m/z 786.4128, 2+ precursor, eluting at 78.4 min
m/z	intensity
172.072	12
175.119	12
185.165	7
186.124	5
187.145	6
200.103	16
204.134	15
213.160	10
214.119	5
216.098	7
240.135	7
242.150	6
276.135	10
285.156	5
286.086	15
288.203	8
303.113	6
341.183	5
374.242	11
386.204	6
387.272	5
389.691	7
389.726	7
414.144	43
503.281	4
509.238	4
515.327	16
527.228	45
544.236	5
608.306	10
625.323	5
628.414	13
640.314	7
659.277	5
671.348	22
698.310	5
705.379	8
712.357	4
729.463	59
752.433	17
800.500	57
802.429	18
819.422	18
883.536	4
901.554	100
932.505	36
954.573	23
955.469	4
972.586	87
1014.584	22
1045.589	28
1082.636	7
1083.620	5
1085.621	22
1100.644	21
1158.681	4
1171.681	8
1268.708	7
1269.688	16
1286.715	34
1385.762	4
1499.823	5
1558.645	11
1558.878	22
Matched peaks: {"y2-H2O": 186.124, "y2": 204.134, "b3": 286.086, "y4": 374.242, "b4": 414.144, "y5": 503.281, "b5": 527.228, "b6": 640.314, "y7": 705.379, "y8": 819.422, "y9": 932.505, "y10": 1045.589, "y11": 1158.681}
Assignment: C(+39.99)AAQLLLNTTEGIGK
How sure: fair
Neutral mass: 1570.811 Da

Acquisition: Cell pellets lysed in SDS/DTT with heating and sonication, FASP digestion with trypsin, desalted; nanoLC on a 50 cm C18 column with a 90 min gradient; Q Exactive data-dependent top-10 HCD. Sample conditions: organism: Treponema phagedenis; material: cell pellet. Digest: trypsin. Spectrometer: Q Exactive.